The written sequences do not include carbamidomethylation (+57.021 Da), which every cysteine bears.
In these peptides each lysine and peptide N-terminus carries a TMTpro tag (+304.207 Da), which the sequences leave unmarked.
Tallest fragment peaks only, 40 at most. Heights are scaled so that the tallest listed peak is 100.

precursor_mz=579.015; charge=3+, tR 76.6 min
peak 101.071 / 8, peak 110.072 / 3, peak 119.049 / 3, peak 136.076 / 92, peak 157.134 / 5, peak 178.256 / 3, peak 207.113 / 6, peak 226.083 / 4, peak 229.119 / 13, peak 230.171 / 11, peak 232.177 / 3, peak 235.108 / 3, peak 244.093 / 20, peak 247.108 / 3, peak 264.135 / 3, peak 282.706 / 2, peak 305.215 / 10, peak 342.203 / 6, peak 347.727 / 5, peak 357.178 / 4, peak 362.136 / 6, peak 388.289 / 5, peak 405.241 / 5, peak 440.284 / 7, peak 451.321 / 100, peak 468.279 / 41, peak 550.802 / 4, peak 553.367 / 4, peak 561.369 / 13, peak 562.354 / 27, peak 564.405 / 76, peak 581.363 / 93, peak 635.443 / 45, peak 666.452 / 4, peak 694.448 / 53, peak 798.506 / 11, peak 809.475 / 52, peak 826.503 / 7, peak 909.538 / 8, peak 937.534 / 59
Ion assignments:
m/z 451.321: y(1)
m/z 581.363: b(2)
m/z 136.076: immonium Y
m/z 564.405: y(2)
m/z 937.534: b(5)
m/z 694.448: b(3)
m/z 809.475: b(4)
m/z 635.443: y(3)
m/z 468.279: b(1)
m/z 244.093: DQ internal
m/z 229.119: LD internal
m/z 798.506: y(4)
m/z 305.215: intact tag
m/z 909.538: y(5)-NH3
m/z 101.071: immonium Q
m/z 440.284: a(1)
m/z 207.113: YA-CO internal
m/z 342.203: LLD internal
m/z 553.367: a(2)
m/z 666.452: a(3)
m/z 357.178: LDQ internal
m/z 235.108: YA internal
m/z 282.706: y(2)++
Candidate: YLLDQYALK
Probability correct: 0.99
Modifications: only the fixed ones; Molecular formula: C70[13C]14H133N13[15N]4O21; Calculated mass: 1734.0213 Da; Matched intensity: 87%; Cleavages seen: 8 of 8; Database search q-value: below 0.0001; Protein match: Myomesin 2 (Myom2, Q14BI5); Residues: 27-35; Observed mass: 1734.023 Da; Order taken from the database: none

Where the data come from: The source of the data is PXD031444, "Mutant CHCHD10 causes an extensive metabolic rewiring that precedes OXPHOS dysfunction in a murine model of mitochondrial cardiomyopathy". This one is from Mus musculus. Experimental condition: material: heart. Proteolytic enzyme: trypsin. Fragmentation was carried out by HCD, with Orbitrap Fusion Lumos as the instrument.